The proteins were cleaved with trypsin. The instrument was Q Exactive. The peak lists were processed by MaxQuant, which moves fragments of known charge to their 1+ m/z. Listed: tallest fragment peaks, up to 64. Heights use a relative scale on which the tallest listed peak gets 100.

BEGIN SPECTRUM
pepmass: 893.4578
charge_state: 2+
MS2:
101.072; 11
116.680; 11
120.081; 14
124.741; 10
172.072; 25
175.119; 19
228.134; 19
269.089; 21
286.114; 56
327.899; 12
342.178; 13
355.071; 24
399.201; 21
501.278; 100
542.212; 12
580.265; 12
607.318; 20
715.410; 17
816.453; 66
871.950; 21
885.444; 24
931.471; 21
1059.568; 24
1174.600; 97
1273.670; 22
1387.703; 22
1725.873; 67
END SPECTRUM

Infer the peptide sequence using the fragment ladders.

Taking the precursor at m/z 893.4578 with its charge of 2+, we get a neutral mass of 1784.901 Da.

Beginning at water plus a proton (19.018), read the y ions from the C-terminus:
y1 175.119: +156.101 = R
y? 501.278: +326.159 = an unresolved gap
y? 715.410: +214.132 = a gap that could be L/I + T
y? 816.453: +101.043 = T
y? 931.471: +115.018 = D
y? 1059.568: +128.097 = K
y? 1174.600: +115.032 = D
y? 1273.670: +99.070 = V
y? 1387.703: +114.033 = N
From the last y ion to the whole peptide (MH+): 398.21 = an unresolved gap

The b-ion series, read from the N-terminus, with a start of 1.007 (one proton):
b? 172.072: +171.065 = a gap that could be G + N
b? 286.114: +114.042 = N
b? 399.201: +113.087 = L/I

So far the sequence reads [171.065]NLNVDKDT[214.132][326.159]R, with masses in place of the unread parts. Leu and Ile weigh the same, so both are written L.

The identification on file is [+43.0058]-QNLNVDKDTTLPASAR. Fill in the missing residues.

[+43.0058]-Q weighs 171.064, for the gap of 171.065.
TL weighs 214.132, for the gap of 214.132.
PASA weighs 326.159, for the gap of 326.159.
Calculated mass 1784.902 Da; observed 1784.901 Da.

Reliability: 85%
Explained peaks:
y(1): 175.119
y(5): 501.278
y(7): 715.410
y(8): 816.453
y(9): 931.471
y(10): 1059.568
y(11): 1174.600
y(12): 1273.670
y(13): 1387.703
b(1): 172.072
b(2): 286.114
b(3): 399.201
b(2)-NH3: 269.089
int. NL: 228.134
int. NLN: 342.178
imm Q: 101.072